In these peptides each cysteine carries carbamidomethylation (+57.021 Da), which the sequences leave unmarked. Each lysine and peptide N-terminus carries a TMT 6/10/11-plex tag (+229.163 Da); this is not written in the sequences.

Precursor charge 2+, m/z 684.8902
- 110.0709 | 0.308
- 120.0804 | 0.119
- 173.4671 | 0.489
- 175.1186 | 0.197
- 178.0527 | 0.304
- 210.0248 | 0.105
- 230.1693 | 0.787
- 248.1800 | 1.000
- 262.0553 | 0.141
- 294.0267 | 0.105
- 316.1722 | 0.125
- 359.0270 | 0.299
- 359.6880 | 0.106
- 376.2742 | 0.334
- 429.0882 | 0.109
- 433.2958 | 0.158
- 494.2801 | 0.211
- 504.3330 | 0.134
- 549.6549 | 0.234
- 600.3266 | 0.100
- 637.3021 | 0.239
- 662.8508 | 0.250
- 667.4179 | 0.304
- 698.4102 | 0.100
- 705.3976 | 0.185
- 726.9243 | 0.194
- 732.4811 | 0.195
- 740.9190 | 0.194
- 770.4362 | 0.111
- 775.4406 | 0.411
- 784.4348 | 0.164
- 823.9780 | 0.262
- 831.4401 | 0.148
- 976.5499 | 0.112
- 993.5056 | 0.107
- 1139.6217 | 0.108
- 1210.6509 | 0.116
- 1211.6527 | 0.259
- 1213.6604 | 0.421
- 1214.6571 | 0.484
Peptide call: YEDLSGVK (0.90)
Modifications: only the fixed ones; Formula: C56[13C]8H103N11[15N]2O19; Error: -3.2 ppm; Matched intensity: 20%; Bond coverage: 3 of 7; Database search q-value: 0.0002; Protein match: Uncharacterized protein (CTHT_0046130, G0S9J7); Protein positions: 12-19; Species: Chaetomium thermophilum; Order not fixed by the main ion series: E2-D3, L4-V7
Ion assignments:
| m/z | ion |
|---|---|
| 230.1693 | tag ion |
| 376.2742 | y1 |
| 494.2801 | a2 |
| 637.3021 | b3 |
| 732.4811 | y5 |
| 976.5499 | y7 |
| 993.5056 | b7 |

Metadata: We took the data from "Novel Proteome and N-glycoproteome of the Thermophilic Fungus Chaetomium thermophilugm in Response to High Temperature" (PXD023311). The sample material stems from Thermochaetoides thermophila. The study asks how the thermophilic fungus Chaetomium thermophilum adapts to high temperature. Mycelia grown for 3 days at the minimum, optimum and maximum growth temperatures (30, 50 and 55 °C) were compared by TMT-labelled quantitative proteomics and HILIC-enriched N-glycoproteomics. Proteolytic enzyme: trypsin. Setup: Q Exactive Plus, HCD.